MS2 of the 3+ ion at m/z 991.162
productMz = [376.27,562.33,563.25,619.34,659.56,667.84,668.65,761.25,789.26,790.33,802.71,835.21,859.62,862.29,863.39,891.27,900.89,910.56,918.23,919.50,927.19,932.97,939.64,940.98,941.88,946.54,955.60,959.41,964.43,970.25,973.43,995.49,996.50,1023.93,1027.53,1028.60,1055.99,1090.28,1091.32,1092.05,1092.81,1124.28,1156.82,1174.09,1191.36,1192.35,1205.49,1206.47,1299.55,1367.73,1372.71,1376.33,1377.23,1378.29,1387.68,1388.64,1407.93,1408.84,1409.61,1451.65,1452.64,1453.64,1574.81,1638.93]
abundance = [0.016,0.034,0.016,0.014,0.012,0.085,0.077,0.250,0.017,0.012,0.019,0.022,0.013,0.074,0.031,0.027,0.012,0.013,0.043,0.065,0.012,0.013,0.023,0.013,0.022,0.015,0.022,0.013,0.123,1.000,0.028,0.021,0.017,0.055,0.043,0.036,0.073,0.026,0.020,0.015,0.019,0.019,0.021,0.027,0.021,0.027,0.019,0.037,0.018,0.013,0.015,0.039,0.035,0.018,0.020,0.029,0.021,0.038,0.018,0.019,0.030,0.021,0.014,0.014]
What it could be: {"(tmt)-C(cam)QTQDK(tmt)DADM(ox)LTGDEQVWK(tmt)": "99%"}
Modified residues: a TMT 6/10/11-plex tag on the N-terminus, carbamidomethylation on C1, a TMT 6/10/11-plex tag on K6, oxidation on M10 and a TMT 6/10/11-plex tag on K19 | Formula: C117[13C]12H206N29[15N]3O43S2 | Intensity explained: 55% | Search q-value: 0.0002 | Protein match: Histone-lysine N-methyltransferase SMYD3 (SMYD3, Q9H7B4) | Observed mass: 2970.464 Da | Residues the ladder does not order: C1-D5, K6-D7, A8-D9, M10-T12, E15-V17, W18-K19
Peak identities: 562.33 [y2], 563.25 [y2 iso1], 667.84 [b7²⁺], 761.25 [b9²⁺], 862.29 [b5], 863.39 [b5 iso1], 918.23 [y5], 970.25 [b13²⁺], 1027.53 [b14²⁺], 1090.28 [y7], 1091.32 [y7 iso1], 1388.64 [b8-NH3]

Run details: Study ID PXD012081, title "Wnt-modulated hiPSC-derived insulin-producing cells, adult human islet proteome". Source organism: Homo sapiens. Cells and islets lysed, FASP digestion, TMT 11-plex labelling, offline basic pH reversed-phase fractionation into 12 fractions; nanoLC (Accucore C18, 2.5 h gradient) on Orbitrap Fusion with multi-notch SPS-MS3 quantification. Experimental condition: run type: fraction series; material: hiPSC-derived pancreatic endocrine cells and adult pancreatic islets (mixed in TMT pool); extract: basic pH reversed-phase peptide fraction. Cleaved with trypsin. MS/MS on Orbitrap Fusion, fragmentation by CID. Fragment tolerance: 0.5 m/z.